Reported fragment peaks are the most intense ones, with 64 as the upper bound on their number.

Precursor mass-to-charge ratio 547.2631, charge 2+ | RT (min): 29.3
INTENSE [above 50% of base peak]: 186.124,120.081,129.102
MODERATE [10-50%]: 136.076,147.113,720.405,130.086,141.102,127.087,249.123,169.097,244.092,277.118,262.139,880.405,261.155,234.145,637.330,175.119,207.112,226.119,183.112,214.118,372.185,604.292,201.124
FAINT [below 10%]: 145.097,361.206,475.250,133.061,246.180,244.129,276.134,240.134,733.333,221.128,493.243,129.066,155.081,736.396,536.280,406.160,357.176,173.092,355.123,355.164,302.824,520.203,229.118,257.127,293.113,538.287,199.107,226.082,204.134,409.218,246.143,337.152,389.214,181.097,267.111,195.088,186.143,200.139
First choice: NVFEENVDK
Match confidence: 99%
Mods: none
Monoisotopic mass: 1092.5088 Da
Backbone bonds with an ion: 7 of 8
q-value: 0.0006
Precursor neutral mass: 1092.512 Da
Fragment assignments:
y1 147.113
y2 262.139
y3 361.206
y4 475.250
y5 604.292
y6 733.333
y7 880.405
b2 214.118
y1-H2O 129.102
y1-NH3 130.086
y2-H2O 244.129
a2 186.124
internal FEE 406.160
internal FEEN 520.203
imm. F 120.081

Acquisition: The study's record names Candida albicans and Proteus mirabilis HI4320. Pellets were bead-beaten in SDS lysis buffer; supernatants were concentrated on C4 SPE. Proteins were reduced, alkylated, acetone-precipitated and digested with trypsin/LysC. Nano-LC on a 50 cm C18 column, positive ESI, Q Exactive HF data-dependent Top15 HCD, label-free. Sample details: strain: HI4320; medium: KBM cell culture medium; treatment: none (unconditioned medium); time: 5 h. The peptides come from proteins digested with trypsin. Acquisition instrument: Q Exactive HF.